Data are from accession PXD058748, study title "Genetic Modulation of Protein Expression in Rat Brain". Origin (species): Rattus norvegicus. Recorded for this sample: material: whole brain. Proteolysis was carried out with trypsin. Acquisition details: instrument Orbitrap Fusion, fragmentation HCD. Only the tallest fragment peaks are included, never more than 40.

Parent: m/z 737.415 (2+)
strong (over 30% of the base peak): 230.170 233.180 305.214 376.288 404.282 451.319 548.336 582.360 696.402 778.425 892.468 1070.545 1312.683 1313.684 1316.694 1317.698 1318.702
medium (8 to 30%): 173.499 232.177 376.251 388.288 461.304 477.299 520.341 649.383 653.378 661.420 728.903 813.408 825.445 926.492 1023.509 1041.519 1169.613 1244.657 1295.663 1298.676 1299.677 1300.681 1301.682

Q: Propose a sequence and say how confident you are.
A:
* (tmtpro)-VGSTENMK(tmtpro) (firm)

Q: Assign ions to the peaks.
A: {"305.21": "whole tag", "376.29": "a1", "404.28": "b1", "451.32": "y1", "461.30": "b2", "520.34": "a3", "548.34": "b3", "582.36": "y2", "649.38": "b4", "696.40": "y3", "728.90": "prec-NH3 2+", "778.43": "b5", "825.45": "y4", "892.47": "b6", "926.49": "y5", "1023.51": "b7", "1070.55": "y7"}

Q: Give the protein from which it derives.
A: Microtubule-associated protein 4 (Map4, Q5M7W5), residues 913 to 920.

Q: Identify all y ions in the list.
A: y1, y2, y3, y4, y5 and y7.

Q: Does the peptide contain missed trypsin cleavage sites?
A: None present.

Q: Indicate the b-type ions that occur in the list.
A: b1, b2, b3, b4, b5, b6 and b7.